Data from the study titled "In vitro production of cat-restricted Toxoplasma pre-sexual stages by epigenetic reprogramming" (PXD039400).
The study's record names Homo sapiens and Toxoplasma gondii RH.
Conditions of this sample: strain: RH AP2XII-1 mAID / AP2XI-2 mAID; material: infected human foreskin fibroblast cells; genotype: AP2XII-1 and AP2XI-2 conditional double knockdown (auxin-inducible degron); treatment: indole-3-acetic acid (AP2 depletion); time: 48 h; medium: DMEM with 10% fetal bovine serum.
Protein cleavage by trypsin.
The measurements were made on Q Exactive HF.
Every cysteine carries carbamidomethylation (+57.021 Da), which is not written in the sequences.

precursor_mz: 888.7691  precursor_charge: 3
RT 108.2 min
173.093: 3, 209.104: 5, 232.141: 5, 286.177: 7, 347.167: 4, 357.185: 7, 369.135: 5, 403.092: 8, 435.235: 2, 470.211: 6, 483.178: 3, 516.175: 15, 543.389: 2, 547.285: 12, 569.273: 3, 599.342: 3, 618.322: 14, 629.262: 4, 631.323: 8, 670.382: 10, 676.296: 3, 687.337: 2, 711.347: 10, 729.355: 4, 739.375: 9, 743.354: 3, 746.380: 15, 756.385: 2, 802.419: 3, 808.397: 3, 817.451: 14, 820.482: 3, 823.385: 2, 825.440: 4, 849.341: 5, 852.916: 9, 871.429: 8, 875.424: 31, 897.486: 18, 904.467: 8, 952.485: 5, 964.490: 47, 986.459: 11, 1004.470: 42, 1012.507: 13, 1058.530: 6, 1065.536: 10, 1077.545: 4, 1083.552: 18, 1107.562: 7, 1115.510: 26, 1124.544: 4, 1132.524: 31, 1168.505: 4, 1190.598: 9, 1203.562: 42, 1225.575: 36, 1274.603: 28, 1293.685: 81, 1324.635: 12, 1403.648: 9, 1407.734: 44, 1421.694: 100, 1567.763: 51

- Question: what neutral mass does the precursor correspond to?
  That works out to 2663.285 Da: (m/z − 1.00728) × 3.

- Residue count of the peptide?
  Residue count: 25.

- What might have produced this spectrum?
  KVEELAFSTANAEAAQEEQASIDGR [99%]

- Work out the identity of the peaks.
  232.14 [y2+] | 347.17 [y3+] | 547.29 [y5+] | 599.34 [b5+] | 618.32 [y6+] | 631.32 [b12++] | 670.38 [b6+] | 687.34 [b13-NH3++] | 729.36 [y7-NH3+] | 746.38 [y7+] | 817.45 [b7+] | 875.42 [y8+] | 904.47 [b8+] | 986.46 [y9-H2O+] | 1004.47 [y9+] | 1115.51 [y10-NH3+] | 1132.52 [y10+] | 1190.60 [b11+] | 1203.56 [y11+] | 1274.60 [y12+] | 1403.65 [y13+]
Probably co-isolated: TALAPVCTPQGLVYCK [z=2] - 173.09 [b2+] | 286.18 [b3+] | 470.21 [y3+] | 569.27 [y4+] | 964.49 [y8+] | 1065.54 [y9+] | 1225.58 [y10+] | 1324.64 [y11+] | 1421.69 [y12+]